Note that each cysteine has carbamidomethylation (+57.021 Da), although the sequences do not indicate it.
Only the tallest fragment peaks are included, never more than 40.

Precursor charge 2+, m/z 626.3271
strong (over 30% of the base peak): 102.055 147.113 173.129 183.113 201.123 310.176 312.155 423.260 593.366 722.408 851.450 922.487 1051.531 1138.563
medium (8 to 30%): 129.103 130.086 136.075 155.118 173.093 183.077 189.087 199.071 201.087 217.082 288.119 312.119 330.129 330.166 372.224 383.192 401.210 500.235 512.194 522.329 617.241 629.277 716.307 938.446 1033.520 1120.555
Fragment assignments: y8 at 922.49, a2 at 173.13, y10 at 1138.56, b2 at 201.12, y9 at 1051.53, y7 at 851.45, y3 at 423.26, y2 at 310.18, y6 at 722.41, Imm-E at 102.06, b2-H2O at 183.11, b3-H2O at 312.16, y5 at 593.37, y1 at 147.11, y4 at 522.33, int SE at 217.08, int EA at 201.09, int SEA at 288.12, int SE-CO at 189.09, int EAE at 330.13, b3 at 330.17, int SE-H2O at 199.07, y9-H2O at 1033.52, int EA-H2O at 183.08, y1-NH3 at 130.09, y1-H2O at 129.10, int EAE-H2O at 312.12, Imm-Y at 136.08, y10-H2O at 1120.56, int EA-CO at 173.09, b4-H2O at 383.19
Candidates:
  LSEAEEAVLYK (firm)
Mods: none | Chemical formula: C56H90N12O20 | Theoretical neutral mass: 1250.6394 Da | Bond coverage: 10 of 10 | Observed mass: 1250.640 Da

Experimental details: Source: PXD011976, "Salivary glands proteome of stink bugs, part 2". Sampled organism(s): Nezara viridula. The sample: material: salivary glands; sex and stage: mature female; extract: soluble protein extract, trypsin digest. The sample was digested using trypsin. These spectra were measured on Q Exactive Plus.